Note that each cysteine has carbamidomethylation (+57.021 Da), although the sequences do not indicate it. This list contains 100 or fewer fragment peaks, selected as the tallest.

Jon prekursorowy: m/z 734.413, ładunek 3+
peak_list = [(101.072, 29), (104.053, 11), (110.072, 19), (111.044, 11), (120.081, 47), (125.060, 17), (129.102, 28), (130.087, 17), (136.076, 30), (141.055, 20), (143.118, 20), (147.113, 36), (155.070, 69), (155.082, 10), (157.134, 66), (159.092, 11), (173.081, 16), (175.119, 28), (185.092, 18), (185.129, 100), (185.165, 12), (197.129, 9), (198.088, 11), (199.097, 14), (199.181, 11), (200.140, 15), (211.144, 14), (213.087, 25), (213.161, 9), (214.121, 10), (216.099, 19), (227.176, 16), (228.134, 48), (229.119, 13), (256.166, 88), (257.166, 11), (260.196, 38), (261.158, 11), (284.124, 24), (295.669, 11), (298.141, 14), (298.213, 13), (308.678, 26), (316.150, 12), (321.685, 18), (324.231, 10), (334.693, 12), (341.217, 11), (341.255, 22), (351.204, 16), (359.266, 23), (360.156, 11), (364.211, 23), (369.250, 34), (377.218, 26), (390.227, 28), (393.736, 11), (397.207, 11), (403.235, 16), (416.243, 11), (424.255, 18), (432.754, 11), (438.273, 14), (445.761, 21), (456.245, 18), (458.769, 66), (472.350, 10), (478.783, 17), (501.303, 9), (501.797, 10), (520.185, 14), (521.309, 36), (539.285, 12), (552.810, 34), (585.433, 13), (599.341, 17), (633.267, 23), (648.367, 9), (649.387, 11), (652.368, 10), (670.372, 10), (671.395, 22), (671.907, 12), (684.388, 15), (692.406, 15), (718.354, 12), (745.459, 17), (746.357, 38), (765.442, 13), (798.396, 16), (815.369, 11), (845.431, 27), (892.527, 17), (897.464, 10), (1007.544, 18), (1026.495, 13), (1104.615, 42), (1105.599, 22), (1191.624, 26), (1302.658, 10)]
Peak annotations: 147.11 is y1, 260.20 is y2, 359.27 is y3, 472.35 is y4, 585.43 is y5, 745.46 is y6, 892.53 is y7, 1104.62 is y9, 552.81 is y9++, 185.13 is b2, 256.17 is b3, 369.25 is b4, 684.39 is b7, 129.10 is y1-H2O, 130.09 is y1-NH3, 341.26 is y3-H2O, 1302.66 is y11-NH3, 765.44 is b8-H2O, 157.13 is a2, 298.14 is internal LDS-H2O, 298.21 is internal AIL, 316.15 is internal LDS, 360.16 is internal PDF, 520.19 is internal PDFC, 633.27 is internal PDFCL, 746.36 is internal PDFCLL, 101.07 is imm Q, 120.08 is imm F
Proposed sequence: LAAILDSVVQSPDFCLLVLK, high, 99%
PTMs: only the fixed ones; Elemental formula: C101H169N23O29S; Theoretical neutral mass: 2200.2177 Da; Backbone bonds with an ion: 12 of 19; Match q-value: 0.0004; Precursor neutral mass: 2200.217 Da

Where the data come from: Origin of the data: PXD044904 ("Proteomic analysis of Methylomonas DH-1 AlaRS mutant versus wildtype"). This sample is of Methylomonas sp. origin. Sample details: strain: DH-1; material: cells; medium: nitrate mineral salts medium with 20% methane. Digest: trypsin. The instrument in this experiment was Q Exactive Plus; ions were fragmented by HCD.